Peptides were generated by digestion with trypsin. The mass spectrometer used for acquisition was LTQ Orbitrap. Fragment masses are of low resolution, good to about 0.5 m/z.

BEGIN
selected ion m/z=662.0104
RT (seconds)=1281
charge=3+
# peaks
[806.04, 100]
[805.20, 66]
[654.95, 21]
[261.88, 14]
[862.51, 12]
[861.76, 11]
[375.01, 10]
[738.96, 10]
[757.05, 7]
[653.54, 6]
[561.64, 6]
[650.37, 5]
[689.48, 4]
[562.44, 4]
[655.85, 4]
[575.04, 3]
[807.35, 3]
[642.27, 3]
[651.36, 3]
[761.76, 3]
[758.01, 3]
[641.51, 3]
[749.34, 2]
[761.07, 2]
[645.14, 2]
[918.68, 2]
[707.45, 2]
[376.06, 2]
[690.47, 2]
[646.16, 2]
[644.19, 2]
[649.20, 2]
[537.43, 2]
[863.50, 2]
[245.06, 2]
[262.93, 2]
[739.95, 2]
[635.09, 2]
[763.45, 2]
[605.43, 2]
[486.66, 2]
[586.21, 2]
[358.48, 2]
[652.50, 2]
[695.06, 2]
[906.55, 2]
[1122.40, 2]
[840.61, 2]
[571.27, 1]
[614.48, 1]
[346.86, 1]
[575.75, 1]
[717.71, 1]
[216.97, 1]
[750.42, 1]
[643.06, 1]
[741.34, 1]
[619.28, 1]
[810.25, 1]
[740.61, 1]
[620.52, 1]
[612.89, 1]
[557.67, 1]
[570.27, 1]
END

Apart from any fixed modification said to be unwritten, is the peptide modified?
No, none.

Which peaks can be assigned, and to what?
805.20 (y14 2+) | 261.88 (b2) | 861.76 (y15 2+) | 375.01 (b3) | 575.04 (y15 3+) | 642.27 (b6) | 918.68 (y16 2+) | 707.45 (y12 2+) | 376.06 (b3 isotope)

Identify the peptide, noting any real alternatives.
1) FNIPVADDQLEHVPYVK (confidence 99%)

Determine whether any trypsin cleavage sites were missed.
No missed cleavages.

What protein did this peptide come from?
Pyruvate dehydrogenase E1 component (aceE, A0A7X2HMJ5, Ralstonia pickettii), residues 431 to 447.